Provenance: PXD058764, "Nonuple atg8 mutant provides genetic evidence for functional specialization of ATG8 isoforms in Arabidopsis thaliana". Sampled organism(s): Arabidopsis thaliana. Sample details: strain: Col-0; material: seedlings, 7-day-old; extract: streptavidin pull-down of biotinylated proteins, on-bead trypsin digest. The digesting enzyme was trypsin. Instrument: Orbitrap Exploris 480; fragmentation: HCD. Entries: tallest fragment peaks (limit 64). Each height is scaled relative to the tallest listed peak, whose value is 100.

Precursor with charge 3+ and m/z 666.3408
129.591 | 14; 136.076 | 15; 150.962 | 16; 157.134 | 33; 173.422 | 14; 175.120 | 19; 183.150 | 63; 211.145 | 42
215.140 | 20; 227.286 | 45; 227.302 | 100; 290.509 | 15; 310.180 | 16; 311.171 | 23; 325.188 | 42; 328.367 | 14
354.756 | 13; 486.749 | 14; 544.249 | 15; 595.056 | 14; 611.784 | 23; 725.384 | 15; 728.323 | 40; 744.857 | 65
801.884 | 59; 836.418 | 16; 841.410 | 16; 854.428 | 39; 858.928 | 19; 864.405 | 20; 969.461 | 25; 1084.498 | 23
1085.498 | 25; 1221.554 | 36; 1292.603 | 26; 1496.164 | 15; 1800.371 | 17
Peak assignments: {"157.13": "a2", "175.12": "y1", "311.17": "int NPV", "325.19": "int PLN", "728.32": "y6", "744.86": "y13²⁺", "801.88": "y14²⁺", "841.41": "y7", "969.46": "y8", "1084.50": "y9", "1085.50": "y9+i", "1221.55": "y10", "1292.60": "y11"}
Sequences that fit:
#1 LAPLNPVAHDQIC[Methylthio]SGLFR [near certain]
Modified residues: methylthio (MMTS) blocking on C13
Chemical formula: C88H141N25O24S2
Calculated mass: 1996.0023 Da
Precursor mass error: -0.9 ppm
Intensity explained: 42%
Cleavages seen: 9 of 17
Observed mass: 1996.001 Da
Order taken from the database: L1-L4, P6-V7, C13-F17